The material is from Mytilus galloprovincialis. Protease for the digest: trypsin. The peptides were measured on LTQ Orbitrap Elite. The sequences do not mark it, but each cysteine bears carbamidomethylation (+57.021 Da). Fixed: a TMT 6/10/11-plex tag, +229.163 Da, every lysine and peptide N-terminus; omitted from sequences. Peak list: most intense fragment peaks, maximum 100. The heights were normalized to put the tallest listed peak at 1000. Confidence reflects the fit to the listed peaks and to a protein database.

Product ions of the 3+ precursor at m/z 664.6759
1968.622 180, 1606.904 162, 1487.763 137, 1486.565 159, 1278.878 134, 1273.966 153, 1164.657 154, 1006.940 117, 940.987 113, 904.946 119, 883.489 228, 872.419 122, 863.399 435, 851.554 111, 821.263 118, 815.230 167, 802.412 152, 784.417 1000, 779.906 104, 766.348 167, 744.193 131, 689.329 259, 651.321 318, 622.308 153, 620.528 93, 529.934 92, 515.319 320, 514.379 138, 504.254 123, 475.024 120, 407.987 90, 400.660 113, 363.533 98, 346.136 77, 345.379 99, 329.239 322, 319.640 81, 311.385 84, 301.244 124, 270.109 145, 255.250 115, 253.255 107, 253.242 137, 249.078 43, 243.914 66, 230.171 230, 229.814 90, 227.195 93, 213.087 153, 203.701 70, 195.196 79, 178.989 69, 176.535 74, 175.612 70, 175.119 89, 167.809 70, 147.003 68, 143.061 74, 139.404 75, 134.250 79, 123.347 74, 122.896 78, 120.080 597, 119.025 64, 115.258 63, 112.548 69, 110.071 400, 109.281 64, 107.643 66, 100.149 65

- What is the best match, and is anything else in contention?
  1. VWPGDVVFPDFTNNR: 0.99

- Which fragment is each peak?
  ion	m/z
y1+	175.119
y4+	504.254
y5+	651.321
y6+	766.348
y7+	863.399
b1+	329.239
b2+	515.319
b5+	784.417
b6+	883.489
a1+	301.244
internal-PGD	270.109
Imm-F	120.080
cleaved tag	230.171

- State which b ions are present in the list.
  b1, b2, b5 and b6.

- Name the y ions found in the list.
  y1, y4, y5, y6 and y7.